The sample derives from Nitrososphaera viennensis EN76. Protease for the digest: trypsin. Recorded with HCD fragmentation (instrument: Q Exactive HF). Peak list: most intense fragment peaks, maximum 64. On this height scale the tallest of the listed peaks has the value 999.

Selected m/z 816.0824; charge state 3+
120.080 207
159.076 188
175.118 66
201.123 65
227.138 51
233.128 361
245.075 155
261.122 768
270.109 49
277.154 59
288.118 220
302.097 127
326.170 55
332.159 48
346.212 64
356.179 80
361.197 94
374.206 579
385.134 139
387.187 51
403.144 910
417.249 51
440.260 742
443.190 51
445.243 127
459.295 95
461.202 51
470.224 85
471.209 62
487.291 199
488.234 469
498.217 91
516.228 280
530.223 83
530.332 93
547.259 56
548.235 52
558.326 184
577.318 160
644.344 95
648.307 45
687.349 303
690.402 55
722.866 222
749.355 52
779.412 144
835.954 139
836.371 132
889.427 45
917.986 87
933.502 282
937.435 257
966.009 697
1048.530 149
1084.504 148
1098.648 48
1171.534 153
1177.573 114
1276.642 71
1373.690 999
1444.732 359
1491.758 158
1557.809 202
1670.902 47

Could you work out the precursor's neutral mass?
Neutral mass: 2445.225 Da; formula: (m/z − 1.00728) × 3.

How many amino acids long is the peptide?
Length: 22 residues.

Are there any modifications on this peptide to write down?
No reportable modification.

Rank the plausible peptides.
- TGEDIPYIIAPVEDGWLHPPAR	99%

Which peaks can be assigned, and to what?
y1	175.118
y4	440.260
y5	577.318
y6	690.402
y8	933.502
y9	1048.530
y10	1177.573
y11	1276.642
y12	1373.690
y12^2	687.349
y13	1444.732
y13^2	722.866
y14	1557.809
y14^2	779.412
y15	1670.902
y15^2	835.954
y17^2	966.009
b2	159.076
b3	288.118
b4	403.144
b5	516.228
b8	889.427
b3-18	270.109
b4-18	385.134
b5-18	498.217
a5	488.234
internal-PY-28	233.128
internal-ED	245.075
internal-PY	261.122
internal-YI	277.154
internal-GED	302.097
internal-DIP	326.170
internal-IPY	374.206
internal-IPYI	487.291
internal-PYIIA	558.326